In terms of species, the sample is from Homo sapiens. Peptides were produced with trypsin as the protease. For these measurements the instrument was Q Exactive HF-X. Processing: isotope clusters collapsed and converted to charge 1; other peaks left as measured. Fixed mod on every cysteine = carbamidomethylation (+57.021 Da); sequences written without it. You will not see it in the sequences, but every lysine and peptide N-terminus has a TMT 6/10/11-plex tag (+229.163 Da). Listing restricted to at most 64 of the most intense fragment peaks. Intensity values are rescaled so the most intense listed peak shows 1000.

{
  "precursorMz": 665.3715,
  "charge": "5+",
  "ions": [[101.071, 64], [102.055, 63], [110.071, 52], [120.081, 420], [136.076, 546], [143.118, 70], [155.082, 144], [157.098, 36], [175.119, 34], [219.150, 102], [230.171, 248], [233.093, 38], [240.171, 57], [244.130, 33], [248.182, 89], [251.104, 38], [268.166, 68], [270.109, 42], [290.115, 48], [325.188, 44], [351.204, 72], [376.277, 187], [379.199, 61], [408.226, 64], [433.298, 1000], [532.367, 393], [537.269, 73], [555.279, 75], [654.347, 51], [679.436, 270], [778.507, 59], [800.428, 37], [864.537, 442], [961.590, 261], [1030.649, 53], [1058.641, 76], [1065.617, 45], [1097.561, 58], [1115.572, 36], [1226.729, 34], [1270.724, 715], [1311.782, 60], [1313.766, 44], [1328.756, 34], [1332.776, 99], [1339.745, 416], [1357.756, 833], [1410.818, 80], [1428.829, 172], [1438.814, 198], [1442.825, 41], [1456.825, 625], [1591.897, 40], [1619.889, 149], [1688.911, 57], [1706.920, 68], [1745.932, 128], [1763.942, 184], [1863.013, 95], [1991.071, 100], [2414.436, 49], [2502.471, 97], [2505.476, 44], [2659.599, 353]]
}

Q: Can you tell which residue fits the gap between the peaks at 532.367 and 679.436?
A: The gap comes to 147.069. The residue that fits is phenylalanine (F), residue mass 147.068.

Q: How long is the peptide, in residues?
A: The peptide has 26 residues.

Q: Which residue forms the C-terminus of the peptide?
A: The residue is lysine (K).

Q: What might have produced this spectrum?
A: KYGGPPPDSVYSGVQPGIGTEVFVGK
Chance of being right: 0.99

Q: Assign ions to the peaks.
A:
Imm-Q	101.071
Imm-E	102.055
Imm-F	120.081
Imm-Y	136.076
int. GP	155.082
int. GV	157.098
cleaved tag	230.171
int. YS-H2O	233.093
int. SGV	244.130
int. YS	251.104
int. PGI	268.166
int. VQP	325.188
y1	376.277
y2	433.298
y3	532.367
int. PGIGTE	555.279
y4	679.436
y5	778.507
b4	864.537
b5	961.590
a6	1030.649
b6	1058.641
y8	1065.617
b8	1270.724
y11	1332.776
b9-H2O	1339.745
b9	1357.756
a10	1428.829
b10-H2O	1438.814
y12-H2O	1442.825
b10	1456.825
a11	1591.897
b11	1619.889
b12-H2O	1688.911
b12	1706.920
b13-H2O	1745.932
b13	1763.942
b14	1863.013
b15	1991.071

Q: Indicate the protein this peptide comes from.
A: Heterogeneous nuclear ribonucleoprotein R (HNRNPR, O43390), residues 146 to 171.